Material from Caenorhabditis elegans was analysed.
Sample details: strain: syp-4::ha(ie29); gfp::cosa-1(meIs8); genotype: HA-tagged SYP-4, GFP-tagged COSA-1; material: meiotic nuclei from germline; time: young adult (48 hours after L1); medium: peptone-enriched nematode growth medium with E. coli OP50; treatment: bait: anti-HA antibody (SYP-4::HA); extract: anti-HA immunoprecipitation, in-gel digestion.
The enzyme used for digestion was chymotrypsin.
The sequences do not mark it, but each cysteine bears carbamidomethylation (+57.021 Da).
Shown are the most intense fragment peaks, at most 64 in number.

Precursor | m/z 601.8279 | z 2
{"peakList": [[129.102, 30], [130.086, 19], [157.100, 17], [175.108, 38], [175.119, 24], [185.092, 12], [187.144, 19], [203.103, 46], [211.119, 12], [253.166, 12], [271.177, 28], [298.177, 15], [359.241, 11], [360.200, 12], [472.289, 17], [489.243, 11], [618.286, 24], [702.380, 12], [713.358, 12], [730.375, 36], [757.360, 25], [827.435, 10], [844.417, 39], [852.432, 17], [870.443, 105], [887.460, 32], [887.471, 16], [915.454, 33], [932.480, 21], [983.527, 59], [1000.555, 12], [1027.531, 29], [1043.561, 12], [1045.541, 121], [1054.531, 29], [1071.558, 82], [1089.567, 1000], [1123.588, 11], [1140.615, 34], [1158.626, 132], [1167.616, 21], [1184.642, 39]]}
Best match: TTIREENARL
Est. probability: 99%
Modifications: none | Error: -0.2 ppm | Intensity explained: 28% | Bond coverage: 7 of 9 | Protein match: Coiled-coil domain-containing protein 51 (CELE_ZC477.3, H2KZ70) | Protein's organism: Caenorhabditis elegans | Measured neutral mass: 1201.641 Da
Peak annotations: {"y3": 359.241, "y7": 887.471, "y8": 1000.555, "b2": 203.103, "b4": 472.289, "b6": 730.375, "b7": 844.417, "b8": 915.454, "b9": 1071.558, "y2-17": 271.177, "y7-17": 870.443, "y8-17": 983.527, "b2-18": 185.092, "b3-18": 298.177, "b9-17": 1054.531, "a2": 175.108, "a6": 702.380, "a8": 887.460, "a9": 1043.561}